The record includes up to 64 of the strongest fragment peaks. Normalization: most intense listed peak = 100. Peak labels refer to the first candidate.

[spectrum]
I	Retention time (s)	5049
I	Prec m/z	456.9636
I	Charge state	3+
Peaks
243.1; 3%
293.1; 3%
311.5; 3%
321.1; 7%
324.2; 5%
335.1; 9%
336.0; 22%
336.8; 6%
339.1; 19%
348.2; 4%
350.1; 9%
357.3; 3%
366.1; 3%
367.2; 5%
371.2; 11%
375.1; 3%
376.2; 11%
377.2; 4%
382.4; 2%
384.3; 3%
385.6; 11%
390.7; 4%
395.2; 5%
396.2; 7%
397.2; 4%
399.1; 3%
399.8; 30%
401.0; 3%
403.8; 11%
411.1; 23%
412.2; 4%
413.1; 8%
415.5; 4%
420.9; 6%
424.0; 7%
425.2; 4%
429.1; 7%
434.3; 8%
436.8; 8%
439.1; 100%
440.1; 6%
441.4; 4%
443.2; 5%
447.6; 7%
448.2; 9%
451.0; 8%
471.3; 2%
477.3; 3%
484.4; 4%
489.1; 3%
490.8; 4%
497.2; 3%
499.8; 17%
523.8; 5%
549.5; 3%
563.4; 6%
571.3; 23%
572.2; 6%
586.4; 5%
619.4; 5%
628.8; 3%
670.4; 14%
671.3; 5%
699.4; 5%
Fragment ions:
371.2: y3
484.4: y4
571.3: y5
670.4: y6
336.0: y6++
471.3: b2
586.4: b3
699.4: b4
350.1: b4++
399.8: b5++
499.8: b7++
451.0: precursor-H2O+++
572.2: y5 isotope
671.3: y6 isotope
Sequence: LK[TMT6plex]DIVSLVPR, probability 99%
Mods: a TMT 6/10/11-plex tag on K2
Elemental formula: C60[13C]4H114N15[15N]O16
Theoretical neutral mass: 1367.8703 Da
Error: -1.0 ppm
Matched intensity: 30%
Cleavages seen: 6 of 9
Taxon: Homo sapiens
Precursor neutral mass: 1367.869 Da

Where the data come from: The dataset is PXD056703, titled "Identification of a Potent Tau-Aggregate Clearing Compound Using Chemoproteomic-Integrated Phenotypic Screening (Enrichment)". Derived from Homo sapiens. The sample: strain: SH-SY5Y; material: cell lysate; extract: streptavidin enrichment of probe-labelled proteins. Protease: trypsin. Spectra from Orbitrap Fusion Lumos, fragmentation method CID. The fragment scans are low resolution (about ±0.5 m/z).